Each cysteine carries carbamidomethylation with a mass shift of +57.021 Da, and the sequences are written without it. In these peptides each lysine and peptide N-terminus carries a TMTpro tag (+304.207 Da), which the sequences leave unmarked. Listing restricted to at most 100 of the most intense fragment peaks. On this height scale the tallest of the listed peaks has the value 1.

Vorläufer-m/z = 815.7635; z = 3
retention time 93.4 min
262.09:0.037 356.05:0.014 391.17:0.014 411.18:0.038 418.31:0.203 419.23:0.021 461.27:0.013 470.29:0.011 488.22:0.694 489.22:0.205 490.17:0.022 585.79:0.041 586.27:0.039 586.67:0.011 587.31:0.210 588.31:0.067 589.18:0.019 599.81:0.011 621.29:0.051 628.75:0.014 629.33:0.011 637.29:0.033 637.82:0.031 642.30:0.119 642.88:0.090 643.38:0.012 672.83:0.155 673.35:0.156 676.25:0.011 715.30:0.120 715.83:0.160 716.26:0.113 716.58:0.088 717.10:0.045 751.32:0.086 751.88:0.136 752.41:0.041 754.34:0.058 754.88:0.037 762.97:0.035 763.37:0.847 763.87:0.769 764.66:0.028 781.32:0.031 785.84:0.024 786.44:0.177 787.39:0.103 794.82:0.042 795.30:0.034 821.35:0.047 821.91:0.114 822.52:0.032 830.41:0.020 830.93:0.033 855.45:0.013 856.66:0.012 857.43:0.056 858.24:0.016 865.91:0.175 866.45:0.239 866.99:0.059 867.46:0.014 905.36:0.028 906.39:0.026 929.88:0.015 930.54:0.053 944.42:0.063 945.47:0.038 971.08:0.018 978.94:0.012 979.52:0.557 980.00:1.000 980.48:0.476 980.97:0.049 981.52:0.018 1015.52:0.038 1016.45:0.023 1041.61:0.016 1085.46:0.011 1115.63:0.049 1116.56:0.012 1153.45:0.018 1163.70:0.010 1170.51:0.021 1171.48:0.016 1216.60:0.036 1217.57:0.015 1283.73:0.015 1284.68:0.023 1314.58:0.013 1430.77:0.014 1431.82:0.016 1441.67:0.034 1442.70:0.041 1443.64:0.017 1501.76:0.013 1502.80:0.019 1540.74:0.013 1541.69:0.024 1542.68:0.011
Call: LPPDQWELFASAAQVPESR - almost certain
Modifications: only the fixed ones
Formula: C105[13C]7H170N26[15N]2O33
Precursor error: +1.1 ppm
Backbone bonds with an ion: 11 of 18
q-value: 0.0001
Order not shown by the fragments: P2-E7, P16-E17, S18-R19
Peak assignments: y2 +SR 262.09, y4 +PE 488.22, y5 +V 587.31, y6 +Q 715.30, y7 +A 786.44, y8 +A 857.43, y9 +S 944.42, y10 +A 1015.52, b1 +L 418.31, b7 1170.51, b8^2 +L 642.30, b9 +F 1430.77, b9^2 715.83, b10 +A 1501.76, b10^2 751.88, b13^2 +SAA 866.45, b15^2 +QV 980.00, b12-18^2 or b12-17^2 821.91, b1 iso1 419.23, y4 iso1 489.22, y5 iso1 588.31, y7 iso1 787.39, y8 iso1 858.24, y9 iso1 945.47, y10 iso1 1016.45, b7 iso1 1171.48

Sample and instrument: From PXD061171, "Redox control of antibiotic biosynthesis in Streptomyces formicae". The sample originates from Streptomyces formicae. Peptides were generated by digestion with trypsin. Note that the data were acquired on Orbitrap Eclipse with CID fragmentation. Fragment tolerance: 0.5 m/z.